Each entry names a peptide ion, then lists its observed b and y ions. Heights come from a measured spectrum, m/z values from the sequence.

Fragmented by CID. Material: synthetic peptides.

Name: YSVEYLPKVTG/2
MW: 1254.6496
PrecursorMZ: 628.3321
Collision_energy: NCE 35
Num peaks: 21
251.10 6 b2
276.16 1 y3
350.17 3 b3
404.25 4 y4
479.21 20 b4
490.76 2 b8(2+)
501.30 100 y5
503.28 12 y9(2+)
540.29 10 b9(2+)
546.80 2 y10(2+)
590.82 37 b10(2+)
614.39 43 y6
642.28 10 b5
755.36 38 b6
777.45 56 y7
852.41 3 b7
906.49 34 y8
980.51 4 b8
1005.56 17 y9
1079.58 31 b9
1092.59 4 y10

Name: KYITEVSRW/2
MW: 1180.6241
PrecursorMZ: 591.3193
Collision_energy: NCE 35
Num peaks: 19
205.10 2 y1
274.15 6 y4(2+)
292.17 12 b2
361.20 6 y2
389.20 1 y6(2+)
405.25 17 b3
448.23 20 y3
489.27 44 b8(2+)
506.30 6 b4
527.27 1 y8(2+)
547.30 35 y4
635.34 10 b5
676.34 30 y5
734.41 8 b6
777.39 100 y6
821.44 3 b7
890.47 94 y7
977.54 3 b8
1053.54 88 y8

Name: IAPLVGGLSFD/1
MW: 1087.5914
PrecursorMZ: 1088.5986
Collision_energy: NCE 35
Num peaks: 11
395.27 2 b4
494.33 6 b5
551.36 2 b6
595.27 6 y6
608.38 3 b7
694.34 9 y7
721.46 31 b8
808.49 22 b9
904.48 100 y9
955.56 56 b10
975.51 5 y10

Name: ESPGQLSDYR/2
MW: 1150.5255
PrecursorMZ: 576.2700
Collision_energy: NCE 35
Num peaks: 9
338.18 17 y2
468.23 100 y8(2+)
540.24 24 y4
612.30 2 b6
653.33 23 y5
781.38 2 y6
814.36 5 b8
838.41 2 y7
935.46 6 y8

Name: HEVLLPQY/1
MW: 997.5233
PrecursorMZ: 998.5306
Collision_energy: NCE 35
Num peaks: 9
366.18 5 b3
407.19 11 y3
479.26 17 b4
520.28 5 y4
592.35 100 b5
633.36 2 y5
689.40 11 b6
732.43 2 y6
817.46 32 b7

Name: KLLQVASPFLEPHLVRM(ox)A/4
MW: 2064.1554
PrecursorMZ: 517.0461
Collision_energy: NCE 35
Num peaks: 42
237.09 1 y2
242.19 2 b2
246.63 1 y4(2+)
291.70 4 b5(2+)
303.18 1 y5(2+)
327.22 18 b6(2+)
355.27 3 b3
361.20 4 y9(3+)
370.74 16 b7(2+)
371.71 11 y6(2+)
410.22 8 y10(3+)
419.26 2 b8(2+)
420.23 44 y7(2+)
442.57 100 y11(3+)
471.58 27 y12(3+)
483.33 10 b4
484.75 6 y8(2+)
487.61 10 b13(3+)
492.26 9 y4
492.80 5 b9(2+)
495.26 10 y13(3+)
525.31 2 b14(3+)
528.29 1 y14(3+)
541.29 13 y9(2+)
549.34 2 b10(2+)
570.97 2 y15(3+)
582.40 17 b5
605.34 19 y5
608.67 3 y16(3+)
610.36 3 b16(3+)
613.86 8 b11(2+)
614.83 8 y10(2+)
646.36 3 y17(3+)
653.43 17 b6
659.38 16 b17(3+)
662.39 2 b12(2+)
663.36 86 y11(2+)
706.87 59 y12(2+)
730.92 19 b13(2+)
740.47 23 b7
742.40 10 y6
915.04 1 b16(2+)

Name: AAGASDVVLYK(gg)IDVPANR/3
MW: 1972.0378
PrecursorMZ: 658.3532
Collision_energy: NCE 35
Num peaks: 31
200.10 3 b3
229.13 3 y4(2+)
271.14 7 b4
278.66 1 y5(2+)
358.17 4 b5
360.20 2 y3
457.25 100 y4
473.20 3 b6
513.79 34 y8(2+)
556.32 30 y5
572.27 10 b7
595.32 34 y9(2+)
651.86 1 y10(2+)
671.35 54 y6
701.40 26 y11(2+)
709.37 22 b13(2+)
750.93 14 y12(2+)
758.90 11 b14(2+)
784.43 35 y7
807.43 1 b15(2+)
808.44 11 y13(2+)
842.95 7 b16(2+)
851.96 71 y14(2+)
887.48 15 y15(2+)
899.97 2 b17(2+)
915.99 81 y16(2+)
947.48 22 b10
951.51 1 y17(2+)
1026.57 2 y8
1189.63 3 y9
1302.72 1 y10

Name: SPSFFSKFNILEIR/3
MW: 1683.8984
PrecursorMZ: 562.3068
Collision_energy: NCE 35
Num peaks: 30
175.12 1 y1
185.09 9 b2
265.67 3 y4(2+)
272.12 3 b3
288.20 21 y2
391.20 3 b7(2+)
417.25 17 y3
419.19 6 b4
452.77 3 y7(2+)
464.73 2 b8(2+)
516.81 4 y8(2+)
521.75 5 b9(2+)
530.33 47 y4
566.26 2 b5
578.30 6 b10(2+)
633.86 100 y10(2+)
634.84 24 b11(2+)
643.41 9 y5
653.29 2 b6
699.36 5 b12(2+)
707.40 42 y11(2+)
750.91 94 y12(2+)
755.90 2 b13(2+)
757.46 6 y6
781.39 4 b7
799.44 2 y13(2+)
904.53 8 y7
928.46 2 b8
1042.50 4 b9
1155.58 2 b10

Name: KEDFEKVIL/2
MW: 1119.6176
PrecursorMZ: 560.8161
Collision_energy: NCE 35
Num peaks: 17
245.19 18 y2
258.14 4 b2
373.17 10 b3
374.73 2 y6(2+)
432.25 1 y7(2+)
438.73 17 b7(2+)
472.35 30 y4
495.27 100 b8(2+)
520.24 6 b4
601.39 5 y5
649.28 18 b5
748.46 13 y6
777.38 27 b6
863.49 11 y7
876.45 36 b7
989.53 5 b8
992.53 17 y8

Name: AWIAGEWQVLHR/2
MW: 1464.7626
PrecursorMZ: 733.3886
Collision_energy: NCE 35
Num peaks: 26
258.12 35 b2
312.18 18 y2
371.21 27 b3
419.74 2 y6(2+)
425.26 33 y3
442.24 12 b4
484.26 1 y7(2+)
499.27 4 b5
512.77 13 y8(2+)
524.33 27 y4
548.29 46 y9(2+)
604.83 77 y10(2+)
628.31 15 b6
646.33 1 b11(2+)
652.39 30 y5
697.87 13 y11(2+)
814.39 8 b7
838.47 60 y6
942.45 11 b8
967.51 22 y7
1024.53 100 y8
1041.52 23 b9
1095.57 90 y9
1154.60 17 b10
1208.65 22 y10
1291.66 27 b11

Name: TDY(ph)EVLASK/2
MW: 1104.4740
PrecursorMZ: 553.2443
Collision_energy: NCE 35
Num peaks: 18
217.08 16 b2
234.14 23 y2
259.17 2 y5(2+)
305.18 51 y3
323.69 1 y6(2+)
418.27 58 y4
445.21 2 y7(2+)
460.11 23 b3
502.72 16 y8(2+)
517.33 26 y5
589.15 20 b4
646.38 23 y6
688.22 23 b5
801.31 17 b6
872.34 17 b7
889.41 100 y7
959.38 10 b8
1004.43 14 y8

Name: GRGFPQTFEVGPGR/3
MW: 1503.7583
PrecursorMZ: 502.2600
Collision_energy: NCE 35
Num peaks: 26
243.15 3 y5(2+)
307.67 1 y6(2+)
322.17 5 b6(2+)
329.19 22 y3
372.69 12 b7(2+)
381.20 13 y7(2+)
386.21 71 y4
418.22 5 b4
431.72 9 y8(2+)
446.23 37 b8(2+)
485.28 40 y5
495.75 42 y9(2+)
510.75 13 b9(2+)
544.28 3 y10(2+)
560.28 100 b10(2+)
588.79 39 b11(2+)
614.33 27 y6
637.32 1 b12(2+)
643.33 6 b6
646.33 6 y12(2+)
665.83 3 b13(2+)
744.38 6 b7
761.39 8 y7
862.44 3 y8
891.45 2 b8
1020.49 2 b9

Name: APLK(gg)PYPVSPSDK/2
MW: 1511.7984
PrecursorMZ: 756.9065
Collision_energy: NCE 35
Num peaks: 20
282.18 2 b3
446.22 9 y4
446.72 1 y8(2+)
495.25 1 y9(2+)
524.32 41 b4
533.26 7 y5
534.30 1 b9(2+)
616.32 21 y10(2+)
672.86 6 y11(2+)
683.85 1 b12(2+)
721.39 16 y12(2+)
729.38 14 y7
784.44 7 b6
892.44 3 y8
980.56 7 b8
989.49 100 y9
1067.59 9 b9
1231.63 5 y10
1344.72 2 y11
1366.70 3 b12

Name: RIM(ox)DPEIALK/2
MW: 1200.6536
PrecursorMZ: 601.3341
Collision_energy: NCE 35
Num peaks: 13
260.20 9 y2
331.23 9 y3
436.22 5 b7(2+)
444.32 19 y4
471.74 14 b8(2+)
528.28 2 b9(2+)
532.25 91 b4
573.36 2 y5
670.41 100 y6
758.35 30 b6
871.43 12 b7
942.47 28 b8
1055.56 21 b9